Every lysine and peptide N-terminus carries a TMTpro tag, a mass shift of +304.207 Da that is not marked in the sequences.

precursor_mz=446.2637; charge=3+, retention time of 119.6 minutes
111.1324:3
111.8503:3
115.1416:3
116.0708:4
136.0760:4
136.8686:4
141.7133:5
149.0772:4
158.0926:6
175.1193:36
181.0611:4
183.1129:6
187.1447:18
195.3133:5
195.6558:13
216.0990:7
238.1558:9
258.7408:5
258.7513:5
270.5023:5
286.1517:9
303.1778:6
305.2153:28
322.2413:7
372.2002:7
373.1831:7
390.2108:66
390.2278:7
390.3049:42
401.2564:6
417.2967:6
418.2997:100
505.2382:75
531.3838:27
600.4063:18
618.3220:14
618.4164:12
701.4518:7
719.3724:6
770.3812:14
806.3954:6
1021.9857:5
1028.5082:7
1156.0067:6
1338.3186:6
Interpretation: ILSTIDSQR - firm
PTMs: only the fixed ones
Error: +0.7 ppm
Share of listed intensity explained: 74%
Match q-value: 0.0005
Observed mass: 1335.769 Da
Order not fixed by the main ion series: none
Fragment annotation: y1-NH3 158.0926; y1 175.1193; int SQ 216.0990; y2-NH3 286.1517; y2 303.1778; intact tag 305.2153; y3-H2O 372.2002; y3-NH3 373.1831; y3 390.2108; a1 390.3049; b1 418.2997; y4 505.2382; b2 531.3838; b3-H2O 600.4063; y5 618.3220; b3 618.4164; b4-H2O 701.4518; y6 719.3724; y7 806.3954

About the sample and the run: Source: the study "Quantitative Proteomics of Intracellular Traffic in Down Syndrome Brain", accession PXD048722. This one is from Mus musculus. Sample conditions: strain: Ts65Dn x B6C3F1 offspring; material: cerebral cortex synaptic fraction; extract: Triton-insoluble synaptic fraction. Protease for the digest: trypsin. MS/MS acquired on Orbitrap Fusion.